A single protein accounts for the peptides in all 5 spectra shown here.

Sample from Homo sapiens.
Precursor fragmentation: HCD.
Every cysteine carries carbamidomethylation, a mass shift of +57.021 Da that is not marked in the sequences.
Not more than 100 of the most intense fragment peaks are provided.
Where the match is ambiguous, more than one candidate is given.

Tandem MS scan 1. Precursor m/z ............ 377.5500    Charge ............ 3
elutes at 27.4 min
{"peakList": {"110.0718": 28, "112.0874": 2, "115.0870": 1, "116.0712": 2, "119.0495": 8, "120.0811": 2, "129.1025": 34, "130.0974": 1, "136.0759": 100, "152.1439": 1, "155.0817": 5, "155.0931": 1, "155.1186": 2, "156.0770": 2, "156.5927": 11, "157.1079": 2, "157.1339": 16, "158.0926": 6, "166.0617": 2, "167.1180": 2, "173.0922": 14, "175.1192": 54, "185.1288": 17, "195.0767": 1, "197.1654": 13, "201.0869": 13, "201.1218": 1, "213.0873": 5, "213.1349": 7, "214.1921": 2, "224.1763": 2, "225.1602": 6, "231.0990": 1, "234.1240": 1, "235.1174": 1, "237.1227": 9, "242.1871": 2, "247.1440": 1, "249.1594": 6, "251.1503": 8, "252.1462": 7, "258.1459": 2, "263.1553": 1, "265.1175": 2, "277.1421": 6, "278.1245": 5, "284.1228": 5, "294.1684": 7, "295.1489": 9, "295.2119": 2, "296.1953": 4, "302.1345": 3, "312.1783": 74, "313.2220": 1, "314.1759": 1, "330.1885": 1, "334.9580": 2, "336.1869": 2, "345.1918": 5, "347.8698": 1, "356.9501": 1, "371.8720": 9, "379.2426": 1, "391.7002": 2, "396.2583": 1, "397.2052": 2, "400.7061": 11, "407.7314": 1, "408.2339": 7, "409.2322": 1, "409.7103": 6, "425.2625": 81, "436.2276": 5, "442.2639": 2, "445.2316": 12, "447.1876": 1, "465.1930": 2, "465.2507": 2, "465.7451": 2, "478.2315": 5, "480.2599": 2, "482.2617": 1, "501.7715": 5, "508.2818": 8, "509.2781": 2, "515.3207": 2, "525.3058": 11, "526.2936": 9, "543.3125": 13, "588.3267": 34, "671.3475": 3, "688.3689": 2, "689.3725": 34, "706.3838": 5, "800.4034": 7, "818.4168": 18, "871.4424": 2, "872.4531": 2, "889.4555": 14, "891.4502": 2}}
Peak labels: 110.0718 immonium H | 112.0874 immonium R-NH3 | 136.0759 immonium Y | 156.5927 y2²⁺ | 157.1079 y1-H2O | 157.1339 internal LA-CO | 158.0926 y1-NH3 | 173.0922 internal AE-CO | 175.1192 y1 | 185.1288 internal LA | 201.0869 internal AE | 213.0873 internal ET-H2O | 213.1349 y3²⁺ | 214.1921 a2 | 224.1763 b2-H2O | 225.1602 b2-NH3 | 231.0990 internal ET | 237.1227 internal TY-CO | 242.1871 b2 | 251.1503 internal LH | 263.1553 b5-H2O²⁺ | 265.1175 internal TY | 284.1228 internal AET-H2O | 294.1684 y2-H2O | 295.1489 y2-NH3 | 295.2119 b3-H2O | 296.1953 b3-NH3 | 302.1345 internal AET | 312.1783 y2 | 313.2220 b3 | 336.1869 y5-H2O²⁺ | 345.1918 y5²⁺ | 371.8720 prec-NH3³⁺ | 400.7061 y6-H2O²⁺ | 408.2339 y3-NH3 | 409.7103 y6²⁺ | 425.2625 y3 | 436.2276 y7-H2O²⁺ | 442.2639 b4 | 445.2316 y7²⁺ | 501.7715 y8²⁺ | 515.3207 a5 | 525.3058 b5-H2O | 526.2936 b5-NH3 | 543.3125 b5 | 588.3267 y4 | 688.3689 b6-H2O | 689.3725 y5 | 706.3838 b6 | 800.4034 y6-H2O | 818.4168 y6 | 871.4424 y7-H2O | 889.4555 y7
ID: KLAETYLHR - very strong

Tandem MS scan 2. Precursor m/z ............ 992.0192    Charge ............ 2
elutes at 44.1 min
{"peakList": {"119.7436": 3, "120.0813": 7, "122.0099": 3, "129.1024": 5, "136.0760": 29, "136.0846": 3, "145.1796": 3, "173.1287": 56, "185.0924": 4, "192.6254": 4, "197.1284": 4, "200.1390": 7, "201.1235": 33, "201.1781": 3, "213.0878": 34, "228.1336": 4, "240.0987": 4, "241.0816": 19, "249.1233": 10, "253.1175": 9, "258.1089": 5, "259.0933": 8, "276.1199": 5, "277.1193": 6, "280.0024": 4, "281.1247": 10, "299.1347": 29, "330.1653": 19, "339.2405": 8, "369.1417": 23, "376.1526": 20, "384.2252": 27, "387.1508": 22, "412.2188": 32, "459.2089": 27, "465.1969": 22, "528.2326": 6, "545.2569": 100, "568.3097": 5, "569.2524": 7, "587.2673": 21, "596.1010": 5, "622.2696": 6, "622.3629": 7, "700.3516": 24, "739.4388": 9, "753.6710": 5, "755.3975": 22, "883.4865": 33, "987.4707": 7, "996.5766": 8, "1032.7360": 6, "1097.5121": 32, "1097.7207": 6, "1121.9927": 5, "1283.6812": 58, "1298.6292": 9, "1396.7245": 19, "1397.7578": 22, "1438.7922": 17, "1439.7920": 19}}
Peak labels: 173.1287 a2 | 185.0924 internal PS | 200.1390 internal NI-CO | 201.1235 b2 | 228.1336 internal NI | 240.0987 internal EQ-H2O | 241.0816 internal EE-H2O | 258.1089 internal EQ | 259.0933 internal EE | 281.1247 internal PSN-H2O | 299.1347 internal PSN | 330.1653 b3 | 339.2405 internal IKP | 369.1417 internal EEQ-H2O | 387.1508 internal EEQ | 412.2188 internal IPSN | 459.2089 b4 | 528.2326 y5-NH3 | 545.2569 y5 | 569.2524 b5-H2O | 587.2673 b5 | 700.3516 b6 | 755.3975 y7 | 883.4865 y8 | 987.4707 b9 | 996.5766 y9 | 1283.6812 y12 | 1438.7922 b13 | 1439.7920 b13+i
ID: SIEEQLGTEIKPIPSNID - very strong

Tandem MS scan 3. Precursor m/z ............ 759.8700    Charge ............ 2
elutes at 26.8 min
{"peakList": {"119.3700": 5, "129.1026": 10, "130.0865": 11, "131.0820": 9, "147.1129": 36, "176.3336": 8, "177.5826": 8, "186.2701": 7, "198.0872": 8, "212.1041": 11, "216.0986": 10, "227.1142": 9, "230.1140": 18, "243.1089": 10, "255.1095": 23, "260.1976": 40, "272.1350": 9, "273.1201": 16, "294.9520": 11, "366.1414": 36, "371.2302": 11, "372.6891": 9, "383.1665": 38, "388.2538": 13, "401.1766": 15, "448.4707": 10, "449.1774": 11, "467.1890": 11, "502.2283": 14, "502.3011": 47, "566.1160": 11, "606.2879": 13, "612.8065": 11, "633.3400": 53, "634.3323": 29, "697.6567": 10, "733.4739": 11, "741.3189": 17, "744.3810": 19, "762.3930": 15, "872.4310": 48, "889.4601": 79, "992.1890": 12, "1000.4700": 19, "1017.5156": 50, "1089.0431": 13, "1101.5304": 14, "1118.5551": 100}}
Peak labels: 129.1026 y1-H2O | 130.0865 y1-NH3 | 147.1129 y1 | 198.0872 internal GGT-H2O | 212.1041 internal TQ-H2O | 216.0986 internal GGT | 230.1140 internal TQ | 243.1089 internal NQ | 255.1095 b4-H2O | 260.1976 y2 | 273.1201 b4 | 371.2302 y3-NH3 | 383.1665 b5-H2O | 388.2538 y3 | 401.1766 b5 | 502.2283 b6 | 502.3011 y4 | 633.3400 y5 | 741.3189 b8-NH3 | 744.3810 y6-NH3 | 872.4310 y7-NH3 | 889.4601 y7 | 1017.5156 y8 | 1101.5304 y9-NH3 | 1118.5551 y9
ID: GGGTQTQQQMNQLK - very strong

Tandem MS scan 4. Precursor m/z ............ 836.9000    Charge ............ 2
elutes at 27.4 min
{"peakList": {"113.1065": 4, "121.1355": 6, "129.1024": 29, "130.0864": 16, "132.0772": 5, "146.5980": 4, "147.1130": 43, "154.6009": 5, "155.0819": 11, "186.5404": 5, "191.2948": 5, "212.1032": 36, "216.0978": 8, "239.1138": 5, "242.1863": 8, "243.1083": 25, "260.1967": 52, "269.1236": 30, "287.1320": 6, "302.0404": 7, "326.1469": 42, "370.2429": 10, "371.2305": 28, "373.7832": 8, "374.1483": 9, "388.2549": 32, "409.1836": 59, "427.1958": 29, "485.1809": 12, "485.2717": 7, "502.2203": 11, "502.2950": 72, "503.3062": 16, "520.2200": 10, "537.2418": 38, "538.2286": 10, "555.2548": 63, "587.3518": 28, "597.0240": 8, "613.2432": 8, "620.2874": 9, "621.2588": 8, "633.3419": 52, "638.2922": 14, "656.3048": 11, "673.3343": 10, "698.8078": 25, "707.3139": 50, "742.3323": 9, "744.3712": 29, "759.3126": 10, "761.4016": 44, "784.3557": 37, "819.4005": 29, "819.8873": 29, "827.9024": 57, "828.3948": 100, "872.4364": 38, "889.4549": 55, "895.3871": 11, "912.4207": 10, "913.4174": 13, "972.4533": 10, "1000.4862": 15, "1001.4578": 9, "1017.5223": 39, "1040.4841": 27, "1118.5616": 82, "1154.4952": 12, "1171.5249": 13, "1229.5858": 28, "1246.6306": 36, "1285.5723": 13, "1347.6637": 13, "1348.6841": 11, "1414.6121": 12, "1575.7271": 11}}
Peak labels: 129.1024 y1-H2O | 130.0864 y1-NH3 | 147.1130 y1 | 155.0819 b2 | 212.1032 b3 | 216.0978 internal GGT | 242.1863 y2-H2O | 243.1083 internal NQ | 260.1967 y2 | 269.1236 b4 | 326.1469 b5 | 370.2429 y3-H2O | 371.2305 y3-NH3 | 374.1483 internal QMN | 388.2549 y3 | 409.1836 b6-H2O | 427.1958 b6 | 485.2717 y4-NH3 | 502.2950 y4 | 537.2418 b7-H2O | 538.2286 b7-NH3 | 555.2548 b7 | 633.3419 y5 | 638.2922 b8-H2O | 656.3048 b8 | 744.3712 y6-NH3 | 761.4016 y6 | 784.3557 b9 | 827.9024 prec-H2O²⁺ | 828.3948 prec-NH3²⁺ | 872.4364 y7-NH3 | 889.4549 y7 | 895.3871 b10-NH3 | 912.4207 b10 | 1000.4862 y8-NH3 | 1017.5223 y8 | 1040.4841 b11 | 1118.5616 y9 | 1154.4952 b12-NH3 | 1171.5249 b12 | 1229.5858 y10-NH3 | 1246.6306 y10 | 1285.5723 b13 | 1347.6637 y11 | 1575.7271 y15
ID: PGGGGTQTQQQMNQLK - strong

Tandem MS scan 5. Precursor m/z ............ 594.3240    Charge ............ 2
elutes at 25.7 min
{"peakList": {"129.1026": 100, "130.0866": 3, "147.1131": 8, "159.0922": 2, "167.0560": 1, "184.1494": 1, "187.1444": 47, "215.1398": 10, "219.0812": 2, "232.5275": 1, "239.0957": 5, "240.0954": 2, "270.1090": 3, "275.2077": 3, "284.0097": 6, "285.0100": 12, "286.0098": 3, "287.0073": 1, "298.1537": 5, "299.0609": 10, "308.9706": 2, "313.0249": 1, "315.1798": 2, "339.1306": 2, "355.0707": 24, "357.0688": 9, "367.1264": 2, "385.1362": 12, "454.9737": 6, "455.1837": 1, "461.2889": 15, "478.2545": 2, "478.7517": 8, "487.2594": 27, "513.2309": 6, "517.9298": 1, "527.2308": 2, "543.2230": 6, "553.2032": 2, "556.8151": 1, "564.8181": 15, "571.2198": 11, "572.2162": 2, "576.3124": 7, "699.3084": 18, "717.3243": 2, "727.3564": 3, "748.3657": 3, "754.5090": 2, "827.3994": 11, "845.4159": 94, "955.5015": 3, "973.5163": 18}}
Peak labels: 129.1026 y1-H2O | 130.0866 y1-NH3 | 147.1131 y1 | 159.0922 immonium W | 187.1444 a2 | 215.1398 b2 | 270.1090 internal PGD | 275.2077 y2 | 298.1537 b6-NH3²⁺ | 315.1798 internal WK | 385.1362 internal PGDD | 461.2889 y3 | 478.2545 y8-H2O²⁺ | 478.7517 y8-NH3²⁺ | 487.2594 y8²⁺ | 571.2198 internal PGDDW | 576.3124 y4 | 699.3084 internal PGDDWK | 727.3564 b7 | 748.3657 y6 | 827.3994 y7-H2O | 845.4159 y7 | 955.5015 y8-H2O | 973.5163 y8
ID: TIKPGDDWKK - very strong

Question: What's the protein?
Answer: Probable ATP-dependent RNA helicase DDX6 (DDX6, P26196).

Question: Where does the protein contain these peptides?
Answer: PGGGGTQTQQQMNQLK (31-46), GGGTQTQQQMNQLK (33-46), TIKPGDDWKK (65-74), KLAETYLHR (413-421), SIEEQLGTEIKPIPSNID (448-465).

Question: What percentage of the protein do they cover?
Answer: Out of 483 residues, 53; that is 11%.